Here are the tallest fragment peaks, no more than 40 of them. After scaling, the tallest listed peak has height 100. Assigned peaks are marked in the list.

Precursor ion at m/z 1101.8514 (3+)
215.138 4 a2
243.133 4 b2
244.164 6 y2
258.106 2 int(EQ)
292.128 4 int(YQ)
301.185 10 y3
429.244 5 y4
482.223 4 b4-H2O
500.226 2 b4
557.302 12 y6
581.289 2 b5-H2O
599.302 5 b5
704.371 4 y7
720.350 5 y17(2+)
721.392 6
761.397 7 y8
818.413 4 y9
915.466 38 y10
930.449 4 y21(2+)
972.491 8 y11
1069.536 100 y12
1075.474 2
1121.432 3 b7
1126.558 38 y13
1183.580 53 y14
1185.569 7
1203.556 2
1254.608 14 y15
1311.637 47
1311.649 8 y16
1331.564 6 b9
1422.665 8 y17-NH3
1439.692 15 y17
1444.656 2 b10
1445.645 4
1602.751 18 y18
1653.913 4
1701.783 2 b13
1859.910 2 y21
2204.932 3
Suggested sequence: ELEQVC(+305.07)NPIISGLYQGAGGPGPGGFGAQGPK - 0.85; alternatively something else - 0.15
Chemical formula: C142H219N39O48S2
Theoretical neutral mass: 3302.5336 Da
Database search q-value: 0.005
Species: Homo sapiens
Observed mass: 3302.532 Da

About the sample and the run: The sample was obtained from Homo sapiens. The study develops a BioID proximity-labelling design for endogenous p53 in which a T2A-BirA* module is knocked into the TP53 locus and a base editor converts T2A cleavage into a p53-BirA* fusion, giving isogenic control and bait populations. Endogenous-design samples are compared with forced overexpression of p53-BirA* and parental controls by label-free quantification after doxorubicin treatment, in biological triplicate. Conditions of this sample: strain: HCT116; material: cells; treatment: doxorubicin and biotin; dose: doxorubicin 1 µM; biotin 50 µM; time: 24 h; medium: McCoy's 5A with dialyzed FBS; extract: streptavidin enrichment of biotinylated proteins. Digestion enzyme: trypsin. Acquisition was done on Q Exactive. Note that fragments of known charge are reported as if singly charged.